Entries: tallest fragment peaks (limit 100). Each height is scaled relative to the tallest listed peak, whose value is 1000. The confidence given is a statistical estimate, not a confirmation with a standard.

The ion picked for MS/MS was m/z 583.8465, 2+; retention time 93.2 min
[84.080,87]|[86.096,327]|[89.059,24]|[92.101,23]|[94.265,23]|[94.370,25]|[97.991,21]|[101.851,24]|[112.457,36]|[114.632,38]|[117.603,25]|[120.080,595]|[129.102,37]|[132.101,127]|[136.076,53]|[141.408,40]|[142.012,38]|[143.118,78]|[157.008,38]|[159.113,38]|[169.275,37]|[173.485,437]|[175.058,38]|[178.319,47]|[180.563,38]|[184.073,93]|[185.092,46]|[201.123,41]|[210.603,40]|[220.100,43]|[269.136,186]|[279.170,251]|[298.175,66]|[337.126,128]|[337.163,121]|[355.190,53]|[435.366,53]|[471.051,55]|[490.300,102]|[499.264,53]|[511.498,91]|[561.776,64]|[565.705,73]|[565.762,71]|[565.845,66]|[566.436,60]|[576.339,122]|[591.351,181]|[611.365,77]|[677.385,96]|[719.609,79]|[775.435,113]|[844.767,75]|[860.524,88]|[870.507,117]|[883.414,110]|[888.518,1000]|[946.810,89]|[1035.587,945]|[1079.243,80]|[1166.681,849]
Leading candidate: KTFLTPSIFI
Assignment confidence: 99%
Chemical formula: C58H91N11O14 | Calculated mass: 1165.6747 Da | Precursor error: +3.2 ppm | Matched intensity: 64% | Bond coverage: 5 of 9 | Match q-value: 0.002 | From protein: Protein wntless homolog (WLS, Q5T9L3) | Residues: 238-247 | Residues the ladder does not order: K1-L4, P6-S7
Matched peaks:
888.518 b(8)
1035.587 b(9)
1166.681 precursor
120.080 imm. F
86.096 imm. L/I
279.170 y(2)
591.351 b(5)
132.101 y(1)
576.339 y(5)
870.507 b(8)-H2O
775.435 b(7)
490.300 b(4)
677.385 y(6)
860.524 a(8)
84.080 imm. K-NH3
298.175 int(PSI)
185.092 int(PS)
201.123 int(SI)

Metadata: The analysed material came from Homo sapiens. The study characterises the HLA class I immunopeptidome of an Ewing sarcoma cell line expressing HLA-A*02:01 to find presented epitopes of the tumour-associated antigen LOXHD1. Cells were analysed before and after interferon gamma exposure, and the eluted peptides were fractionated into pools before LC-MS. Sample conditions: run type: fraction series; strain: SK-N-MC expressing HLA-A*02:01; material: cells; health: Ewing sarcoma; treatment: untreated; extract: HLA class I peptides (bb7.2 immunoprecipitation); fraction: 2. No protease was added before measurement. The instrument in this experiment was Orbitrap Fusion.